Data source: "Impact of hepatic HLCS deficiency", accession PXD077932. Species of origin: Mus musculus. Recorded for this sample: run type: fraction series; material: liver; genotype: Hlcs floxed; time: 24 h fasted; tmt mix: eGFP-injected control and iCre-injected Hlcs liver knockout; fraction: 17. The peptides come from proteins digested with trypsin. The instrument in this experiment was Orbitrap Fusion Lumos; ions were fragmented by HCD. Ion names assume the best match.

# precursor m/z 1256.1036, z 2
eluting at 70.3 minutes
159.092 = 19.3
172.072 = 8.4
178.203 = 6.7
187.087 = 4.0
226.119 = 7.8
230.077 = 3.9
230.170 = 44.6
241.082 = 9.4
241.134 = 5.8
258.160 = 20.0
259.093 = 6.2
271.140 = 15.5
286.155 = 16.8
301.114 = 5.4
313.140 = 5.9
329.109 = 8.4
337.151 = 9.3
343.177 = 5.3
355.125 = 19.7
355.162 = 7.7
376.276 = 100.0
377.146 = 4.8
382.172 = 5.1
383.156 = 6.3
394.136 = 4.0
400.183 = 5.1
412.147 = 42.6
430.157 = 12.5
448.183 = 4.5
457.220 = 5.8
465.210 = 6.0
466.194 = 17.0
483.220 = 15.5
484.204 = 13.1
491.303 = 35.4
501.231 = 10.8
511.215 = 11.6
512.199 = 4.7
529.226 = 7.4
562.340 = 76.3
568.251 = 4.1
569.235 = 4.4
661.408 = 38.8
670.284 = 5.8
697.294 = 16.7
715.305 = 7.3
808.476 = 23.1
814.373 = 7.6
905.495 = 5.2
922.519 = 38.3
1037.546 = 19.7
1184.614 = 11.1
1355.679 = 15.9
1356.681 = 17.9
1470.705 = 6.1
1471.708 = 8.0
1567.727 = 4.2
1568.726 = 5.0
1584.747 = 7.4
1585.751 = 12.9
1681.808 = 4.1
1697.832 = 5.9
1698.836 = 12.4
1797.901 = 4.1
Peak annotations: 376.276 [y1 +K[TMT6plex]]; 491.303 [y2 +D]; 562.340 [y3 +A]; 661.408 [y4 +V]; 808.476 [y5 +F]; 922.519 [y6 +N]; 1037.546 [y7 +D]; 1184.614 [y8 +F]; 1355.679 [y10 +GN]; 1470.705 [y11 +D]; 1584.747 [y12 +N]; 1697.832 [y13 +L]; 259.093 [b2 +EE]; 430.157 [b4 +NG]; 529.226 [b5 +V]; 715.305 [b6 +W]; 814.373 [b7 +V]; 905.495 [y6-NH3]; 1567.727 [y12-NH3]; 241.082 [b2-H2O]; 355.125 [b3-H2O]; 412.147 [b4-H2O]; 511.215 [b5-H2O]; 512.199 [b5-NH3]; 697.294 [b6-H2O]; 501.231 [a5]; 172.072 [int(NG)]; 230.077 [int(ND)]; 258.160 [int(VW-CO)]; 271.140 [int(NGV)]; 286.155 [int(VW)]; 301.114 [int(ENG)]; 343.177 [int(GVW)]; 377.146 [int(NFD)]; 400.183 [int(ENGV)]; 457.220 [int(NGVW)]; 159.092 [imm(W)]; 230.170 [whole tag]; 1356.681 [y10 iso1]; 1471.708 [y11 iso1]; 1568.726 [y12-NH3 iso1]; 1585.751 [y12 iso1]
Proposed peptides: {"EENGVWVLNDGNFDNFVADK[TMT6plex]": "high, 99%"}
Modifications: a TMT 6/10/11-plex tag on K20
Calculated mass: 2510.1917 Da
Precursor mass error: +0.4 ppm